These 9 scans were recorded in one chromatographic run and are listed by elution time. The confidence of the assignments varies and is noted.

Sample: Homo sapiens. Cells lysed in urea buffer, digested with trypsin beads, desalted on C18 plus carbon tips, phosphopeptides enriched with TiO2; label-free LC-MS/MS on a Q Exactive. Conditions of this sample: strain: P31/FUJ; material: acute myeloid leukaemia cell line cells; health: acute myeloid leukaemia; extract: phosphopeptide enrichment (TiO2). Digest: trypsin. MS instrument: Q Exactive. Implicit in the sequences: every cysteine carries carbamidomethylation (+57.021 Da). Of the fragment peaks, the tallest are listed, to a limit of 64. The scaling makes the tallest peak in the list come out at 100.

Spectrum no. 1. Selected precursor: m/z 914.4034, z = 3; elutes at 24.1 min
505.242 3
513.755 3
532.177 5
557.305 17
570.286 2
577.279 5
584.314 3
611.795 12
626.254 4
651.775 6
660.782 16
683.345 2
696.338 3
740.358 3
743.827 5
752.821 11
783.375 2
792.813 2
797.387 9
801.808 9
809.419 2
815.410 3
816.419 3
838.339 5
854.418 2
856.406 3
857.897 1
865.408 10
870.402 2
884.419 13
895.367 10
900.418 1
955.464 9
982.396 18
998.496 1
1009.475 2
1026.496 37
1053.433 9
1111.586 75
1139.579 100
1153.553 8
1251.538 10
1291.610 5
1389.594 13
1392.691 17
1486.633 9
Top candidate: ATASPRPSSGNIPSS(+79.97)PTASGGGS(+79.97)PTSPR
Posterior probability: 0.85
Modified residues: phosphorylation on S15 and phosphorylation on S23
Chemical formula: C105H175N35O47P2
Bonds covered: 9 of 27
What each peak is: b11-NH3^2 (505.242), b11^2 (513.755), y5 (557.305), b12^2 (570.286), y13-H3PO4^2 (577.279), b6 (584.314), y14-H3PO4^2 (660.782), y7-H3PO4 (683.345), y8-H3PO4 (740.358), y16-H3PO4^2 (752.821), y16-H2O^2 (792.813), y9-H3PO4 (797.387), y16^2 (801.808), y8 (838.339), y10-H3PO4 (884.419), y9 (895.367), y11-H3PO4 (955.464), y10 (982.396), a11 (998.496), b11-NH3 (1009.475), b11 (1026.496), y11 (1053.433), a12 (1111.586), b12 (1139.579), y13-H3PO4 (1153.553), y13 (1251.538), b15-H3PO4 (1392.691)

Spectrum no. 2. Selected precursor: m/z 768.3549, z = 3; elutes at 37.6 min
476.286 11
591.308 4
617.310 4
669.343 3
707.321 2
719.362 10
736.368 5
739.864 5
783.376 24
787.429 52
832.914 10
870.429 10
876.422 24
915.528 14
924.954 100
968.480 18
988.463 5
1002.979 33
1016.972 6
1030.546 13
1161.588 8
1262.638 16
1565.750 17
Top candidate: SISS(+79.97)PSVSSETMDKPVDLSTR
Posterior probability: 0.50
Also possible: SIS(+79.97)SPSVSSETMDKPVDLSTR (confidence 0.45)
Localization is not certain.
What each peak is (first sequence): y4 (476.286), y5 (591.308), y13^2 (739.864), y14^2 (783.376), y7 (787.429), y15^2 (832.914), y16^2 (876.422), y8 (915.528), y17^2 (924.954), y19-H3PO4^2 (1002.979), y9 (1030.546), y10 (1161.588), y11 (1262.638), y14 (1565.750)

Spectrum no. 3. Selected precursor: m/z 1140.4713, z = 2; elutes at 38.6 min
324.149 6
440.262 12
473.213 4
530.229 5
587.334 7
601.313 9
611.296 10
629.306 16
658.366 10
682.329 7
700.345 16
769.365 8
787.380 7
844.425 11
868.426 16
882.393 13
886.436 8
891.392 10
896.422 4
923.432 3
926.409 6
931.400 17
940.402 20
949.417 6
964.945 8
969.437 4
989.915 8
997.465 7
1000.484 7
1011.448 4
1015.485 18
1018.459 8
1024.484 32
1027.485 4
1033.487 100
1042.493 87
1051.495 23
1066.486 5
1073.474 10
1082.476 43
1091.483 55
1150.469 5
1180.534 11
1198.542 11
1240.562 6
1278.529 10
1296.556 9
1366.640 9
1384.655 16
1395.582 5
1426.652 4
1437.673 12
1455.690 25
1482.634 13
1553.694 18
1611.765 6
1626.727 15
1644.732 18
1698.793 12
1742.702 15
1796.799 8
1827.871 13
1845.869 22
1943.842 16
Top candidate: HTFSGVASVES(+79.97)SS(+79.97)GEAFHVGK
Posterior probability: 0.60
Also possible: HTFSGVASVES(+79.97)S(+79.97)SGEAFHVGK (confidence 0.35)
Localization is not certain.
What each peak is (first sequence): y4 (440.262), b4 (473.213), b5 (530.229), y5 (587.334), a6 (601.313), b6-H2O (611.296), b6 (629.306), y6 (658.366), b7-H2O (682.329), b7 (700.345), b8-H2O (769.365), b8 (787.380), y8 (844.425), b9-H2O (868.426), b9 (886.436), b18-H3PO4^2 (940.402), b19-H3PO4^2 (989.915), b10-H2O (997.465), y10-H3PO4 (1000.484), y9 (1011.448), b10 (1015.485), precursor-H3PO4^2 (1091.483), b14-H3PO4 (1395.582), y14-H3PO4 (1482.634), y15-H3PO4 (1553.694), b17-H3PO4 (1742.702), y18-H3PO4 (1796.799), y19-H3PO4 (1943.842)

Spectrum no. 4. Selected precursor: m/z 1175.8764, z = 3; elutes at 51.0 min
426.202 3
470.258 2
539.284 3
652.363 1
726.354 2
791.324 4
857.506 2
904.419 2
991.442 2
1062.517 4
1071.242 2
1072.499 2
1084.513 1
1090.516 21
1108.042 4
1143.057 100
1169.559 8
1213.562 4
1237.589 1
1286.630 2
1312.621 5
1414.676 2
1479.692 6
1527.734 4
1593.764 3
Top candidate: REDFQDISVPVQEDELSKVEESSEIS(+79.97)PEPK
Posterior probability: 0.85
Modified residues: phosphorylation on S26
Chemical formula: C147H234N37O61P
Bonds covered: 8 of 29
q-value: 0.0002
What each peak is: y4 (470.258), y5-H3PO4 (539.284), y6-H3PO4 (652.363), b6 (791.324), b7 (904.419), b8 (991.442), a9 (1062.517), b9-H2O (1072.499), y10-H3PO4 (1084.513), b9 (1090.516), b19^2 (1108.042), b10-H2O (1169.559), y11-H3PO4 (1213.562), b11 (1286.630), y12-H3PO4 (1312.621), b12 (1414.676), b26-H3PO4^2 (1479.692), y14-H3PO4 (1527.734)

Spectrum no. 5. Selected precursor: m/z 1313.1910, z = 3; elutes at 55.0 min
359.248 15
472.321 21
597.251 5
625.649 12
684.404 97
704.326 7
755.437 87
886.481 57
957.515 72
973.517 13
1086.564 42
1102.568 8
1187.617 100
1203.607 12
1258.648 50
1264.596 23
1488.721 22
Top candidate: IDEPST(+79.97)PYHSM(+15.99)MGDDEDACSDTEATEAMAPDILAR
Posterior probability: 0.30
Also possible: IDEPS(+79.97)TPYHSM(+15.99)MGDDEDACSDTEATEAMAPDILAR (confidence 0.15); IDEPS(+79.97)TPYHSMM(+15.99)GDDEDACSDTEATEAMAPDILAR (confidence 0.15); IDEPSTPYHS(+79.97)M(+15.99)MGDDEDACSDTEATEAMAPDILAR (confidence 0.10)
Localization is not certain.
What each peak is (first sequence): y4 (472.321), y6 (684.404), y7 (755.437), y8 (886.481), y9 (957.515), y10 (1086.564), y11 (1187.617), y12 (1258.648), y14 (1488.721)

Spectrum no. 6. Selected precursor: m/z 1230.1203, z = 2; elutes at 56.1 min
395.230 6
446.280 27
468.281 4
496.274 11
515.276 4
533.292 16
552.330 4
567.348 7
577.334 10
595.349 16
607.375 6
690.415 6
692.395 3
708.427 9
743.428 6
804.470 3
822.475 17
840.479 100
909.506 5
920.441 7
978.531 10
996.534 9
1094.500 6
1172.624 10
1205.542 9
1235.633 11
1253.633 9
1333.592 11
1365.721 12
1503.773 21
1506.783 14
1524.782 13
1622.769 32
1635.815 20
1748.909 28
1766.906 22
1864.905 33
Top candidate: TPSPLVLEGTIEQSS(+79.97)PPLSPTTK
Posterior probability: 0.85
Modified residues: phosphorylation on S15
Chemical formula: C105H176N25O40P
Bonds covered: 8 of 22
What each peak is: int(PSPL) (395.230), a5 (468.281), b5 (496.274), y5-H2O (515.276), y5 (533.292), a6 (567.348), b6-H2O (577.334), b6 (595.349), int(PSPLVL) (607.375), b7-H2O (690.415), b7 (708.427), y7 (743.428), y8-H2O (822.475), y8 (840.479), y9-H3PO4 (909.506), y10-H3PO4 (996.534), y10 (1094.500), y11-NH3 (1205.542), y12-H3PO4 (1253.633), y12-H2O (1333.592), b13 (1365.721), y15-H3PO4 (1524.782), y15 (1622.769), y17-H3PO4 (1766.906), y17 (1864.905)

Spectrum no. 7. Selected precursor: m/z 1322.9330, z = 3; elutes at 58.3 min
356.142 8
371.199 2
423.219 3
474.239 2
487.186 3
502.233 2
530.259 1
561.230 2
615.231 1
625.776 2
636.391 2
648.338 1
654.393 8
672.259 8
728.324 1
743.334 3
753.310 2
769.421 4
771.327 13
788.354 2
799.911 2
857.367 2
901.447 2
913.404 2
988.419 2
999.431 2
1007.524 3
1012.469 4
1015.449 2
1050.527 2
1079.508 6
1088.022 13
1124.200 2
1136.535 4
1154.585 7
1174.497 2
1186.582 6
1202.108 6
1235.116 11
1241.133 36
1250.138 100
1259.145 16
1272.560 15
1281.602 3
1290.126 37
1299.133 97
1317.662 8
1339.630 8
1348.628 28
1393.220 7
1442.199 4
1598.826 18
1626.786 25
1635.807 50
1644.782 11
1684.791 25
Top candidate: MELGAPEEMGQVPPLDSRPS(+79.97)S(+79.97)PALYFTHDASLVHK
Posterior probability: 0.45
Also possible: MELGAPEEMGQVPPLDS(+79.97)RPSS(+79.97)PALYFTHDASLVHK (confidence 0.35); MELGAPEEMGQVPPLDS(+79.97)RPS(+79.97)SPALYFTHDASLVHK (confidence 0.05)
Localization is not certain.
What each peak is (first sequence): a5 (474.239), int(PEEM) (487.186), b5 (502.233), y6-H2O (636.391), y6 (654.393), b7 (728.324), y7 (769.421), y14^2 (799.911), b8 (857.367), b9 (988.419), y9 (1007.524), y17^2 (1015.449), y19-H3PO4^2 (1088.022), y10 (1154.585), b12 (1272.560), y23-H3PO4^2 (1299.133), y11 (1317.662), y23-NH3^2 (1339.630), y14 (1598.826)

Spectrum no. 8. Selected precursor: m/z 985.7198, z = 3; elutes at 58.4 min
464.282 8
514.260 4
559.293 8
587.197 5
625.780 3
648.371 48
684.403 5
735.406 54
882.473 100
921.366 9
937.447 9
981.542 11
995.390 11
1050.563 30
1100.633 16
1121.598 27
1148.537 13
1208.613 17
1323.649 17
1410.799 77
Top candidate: SEDDSAKFDS(+79.97)NEEDSAS(+79.97)VFSPSFGLK
Posterior probability: 0.55
Also possible: S(+79.97)EDDSAKFDSNEEDSAS(+79.97)VFSPSFGLK (confidence 0.15); SEDDS(+79.97)AKFDSNEEDSAS(+79.97)VFSPSFGLK (confidence 0.15)
Localization is not certain.
What each peak is (first sequence): y4 (464.282), b6-H2O (587.197), y6 (648.371), y7 (735.406), y8 (882.473), y9 (981.542), b9 (995.390), y10-H3PO4 (1050.563), y11-H3PO4 (1121.598), y10 (1148.537), y13-H3PO4 (1323.649)

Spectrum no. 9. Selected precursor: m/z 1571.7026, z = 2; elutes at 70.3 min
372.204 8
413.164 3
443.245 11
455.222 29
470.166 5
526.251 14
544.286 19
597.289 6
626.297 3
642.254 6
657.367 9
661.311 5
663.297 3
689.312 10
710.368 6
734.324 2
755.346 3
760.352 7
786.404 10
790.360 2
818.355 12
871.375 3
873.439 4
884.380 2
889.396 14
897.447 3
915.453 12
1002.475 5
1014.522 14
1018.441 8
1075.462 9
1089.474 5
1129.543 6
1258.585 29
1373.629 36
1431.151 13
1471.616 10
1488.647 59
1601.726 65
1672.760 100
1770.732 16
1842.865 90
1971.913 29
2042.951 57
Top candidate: AIPELDAYEAEGLALDDEDVEELTAS(+79.97)QR
Posterior probability: 0.90
Also possible: AIPELDAYEAEGLALDDEDVEELT(+79.97)ASQR (confidence 0.05)
Localization is not certain.
Modified residues: phosphorylation on S26
Chemical formula: C130H205N32O56P
Bonds covered: 8 of 27
What each peak is (first sequence): y3-H3PO4 (372.204), y4-H3PO4 (443.245), int(PELDA) (526.251), y5-H3PO4 (544.286), y5 (642.254), y6-H3PO4 (657.367), int(PELDAY) (689.312), b7 (710.368), y6 (755.346), y7-H3PO4 (786.404), b8 (873.439), y7 (884.380), y8-H3PO4 (915.453), b9 (1002.475), y9-H3PO4 (1014.522), y10-H3PO4 (1129.543), y11-H3PO4 (1258.585), y12-H3PO4 (1373.629), y12 (1471.616), y13-H3PO4 (1488.647), y14-H3PO4 (1601.726), y15-H3PO4 (1672.760), y15 (1770.732), y17-H3PO4 (1842.865), y18-H3PO4 (1971.913), y19-H3PO4 (2042.951)